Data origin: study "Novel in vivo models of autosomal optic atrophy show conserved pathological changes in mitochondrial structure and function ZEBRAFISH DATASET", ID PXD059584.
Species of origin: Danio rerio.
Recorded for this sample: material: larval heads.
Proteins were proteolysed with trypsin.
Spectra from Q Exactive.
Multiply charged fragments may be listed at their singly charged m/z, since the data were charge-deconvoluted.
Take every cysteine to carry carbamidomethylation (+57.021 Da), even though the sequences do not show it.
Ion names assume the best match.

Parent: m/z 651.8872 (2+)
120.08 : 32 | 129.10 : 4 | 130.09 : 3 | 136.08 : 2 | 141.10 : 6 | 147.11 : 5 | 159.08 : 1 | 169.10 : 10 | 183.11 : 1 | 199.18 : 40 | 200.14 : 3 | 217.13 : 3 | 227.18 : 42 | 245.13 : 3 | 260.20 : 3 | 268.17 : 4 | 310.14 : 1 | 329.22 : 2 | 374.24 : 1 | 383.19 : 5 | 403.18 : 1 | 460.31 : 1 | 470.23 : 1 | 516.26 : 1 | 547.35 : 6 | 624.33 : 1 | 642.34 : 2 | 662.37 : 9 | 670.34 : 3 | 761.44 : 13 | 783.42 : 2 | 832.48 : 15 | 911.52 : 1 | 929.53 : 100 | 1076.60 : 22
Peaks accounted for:
147.11 y_1
260.20 y_2
460.31 y_4
547.35 y_5
662.37 y_6
761.44 y_7
832.48 y_8
929.53 y_9
1076.60 y_10
227.18 b_2
374.24 b_3
129.10 y_1-H2O
130.09 y_1-NH3
911.52 y_9-H2O
199.18 a_2
141.10 internal PA-CO
169.10 internal PA
217.13 internal FP-CO
245.13 internal FP
268.17 internal PAV
383.19 internal PAVD
403.18 internal DSSL
470.23 internal PAVDS
120.08 imm. F
ID: LLFPAVDSSLLK - 99%
Modifications: none
Molecular formula: C62H103N13O17
Precursor error: +0.3 ppm
Protein's organism: Danio rerio
Observed mass: 1301.760 Da